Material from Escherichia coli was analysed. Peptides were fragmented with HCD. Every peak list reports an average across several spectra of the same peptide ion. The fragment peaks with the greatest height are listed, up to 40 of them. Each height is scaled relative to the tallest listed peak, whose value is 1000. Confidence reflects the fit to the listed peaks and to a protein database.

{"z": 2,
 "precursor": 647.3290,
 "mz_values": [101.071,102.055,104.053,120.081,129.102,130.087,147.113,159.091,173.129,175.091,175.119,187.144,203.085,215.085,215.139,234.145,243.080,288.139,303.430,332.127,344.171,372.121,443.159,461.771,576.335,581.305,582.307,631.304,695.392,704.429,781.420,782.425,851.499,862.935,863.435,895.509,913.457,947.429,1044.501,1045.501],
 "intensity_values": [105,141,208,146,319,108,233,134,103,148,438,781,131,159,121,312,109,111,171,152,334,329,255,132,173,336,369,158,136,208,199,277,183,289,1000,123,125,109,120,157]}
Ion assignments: 147.11 (y1+ +K), 234.15 (y2+ +S), 576.34 (y5+ +TQI), 704.43 (y6+ +K), 851.50 (y7+ +F), 461.77 (y8++ +A), 243.08 (b2+ +C(pyrocam)V), 372.12 (b3+ +E), 443.16 (b4+ +A), 947.43 (b8+), 129.10 (y1-H2O+), 130.09 (y1-NH3+), 215.09 (a2+), 101.07 (imm Q), 102.06 (imm E), 120.08 (imm F)
Candidate: C(pyrocam)VEAFKTQISK (confident)
Modifications: cyclised carbamidomethylation on C1; Organism: Escherichia coli